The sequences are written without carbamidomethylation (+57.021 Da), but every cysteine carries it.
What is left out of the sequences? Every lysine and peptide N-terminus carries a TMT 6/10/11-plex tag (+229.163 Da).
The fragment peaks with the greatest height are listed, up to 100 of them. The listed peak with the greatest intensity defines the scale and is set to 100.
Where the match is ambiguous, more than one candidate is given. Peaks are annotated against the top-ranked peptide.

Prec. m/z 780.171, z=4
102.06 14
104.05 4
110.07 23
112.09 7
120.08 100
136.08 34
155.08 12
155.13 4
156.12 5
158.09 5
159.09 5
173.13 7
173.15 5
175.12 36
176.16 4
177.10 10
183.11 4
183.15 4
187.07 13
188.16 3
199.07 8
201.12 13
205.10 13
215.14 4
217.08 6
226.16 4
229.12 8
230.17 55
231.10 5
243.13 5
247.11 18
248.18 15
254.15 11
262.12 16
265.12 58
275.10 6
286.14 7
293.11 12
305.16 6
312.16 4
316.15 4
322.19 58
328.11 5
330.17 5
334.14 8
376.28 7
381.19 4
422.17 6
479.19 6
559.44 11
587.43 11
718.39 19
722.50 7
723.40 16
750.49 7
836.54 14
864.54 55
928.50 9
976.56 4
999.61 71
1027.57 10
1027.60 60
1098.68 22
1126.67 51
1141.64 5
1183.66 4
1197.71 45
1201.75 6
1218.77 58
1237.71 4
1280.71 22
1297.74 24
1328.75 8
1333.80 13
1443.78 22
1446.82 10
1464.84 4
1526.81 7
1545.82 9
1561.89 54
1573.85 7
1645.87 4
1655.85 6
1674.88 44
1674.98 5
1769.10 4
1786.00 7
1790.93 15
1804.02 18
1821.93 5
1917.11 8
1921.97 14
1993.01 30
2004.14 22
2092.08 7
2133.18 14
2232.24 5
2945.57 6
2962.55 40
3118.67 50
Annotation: {"imm E": 102.06, "imm M": 104.05, "imm R-NH3": 112.09, "imm F": 120.08, "imm Y": 136.08, "PG internal": 155.08, "y1-NH3": 158.09, "y1": 175.12, "GE internal": 187.07, "DT-H2O internal": 199.07, "DT internal": 217.08, "tag ion": 230.17, "TE internal": 231.10, "PGV internal": 254.15, "y2-NH3": 305.16, "y2": 322.19, "GEF internal": 334.14, "a1": 559.44, "b1": 587.43, "y6": 718.39, "a2": 722.50, "b2": 750.49, "a3": 836.54, "b3": 864.54, "y8-NH3": 928.50, "a4": 999.61, "y9-NH3": 1027.57, "b4": 1027.60, "a5": 1098.68, "b5": 1126.67, "y11-NH3": 1183.66, "b6": 1197.71, "y12-NH3": 1280.71, "y12": 1297.74, "b7": 1328.75, "b8": 1443.78, "b9-H2O": 1526.81, "y14": 1573.85, "b10-H2O": 1655.85}
Potential peptides:
* KYNYVAMDTEFPGVVARPIGEFR	99%
Modifications: only the fixed ones; Calculated mass: 3116.6523 Da; Share of listed intensity explained: 53%; Bond coverage: 13 of 22; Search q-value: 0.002; Observed mass: 3116.655 Da

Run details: Sample organism: Homo sapiens. Proteins were subjected to digestion with trypsin. Acquired on Q Exactive HF-X. Charge deconvolution was applied to those fragments whose charge was readable.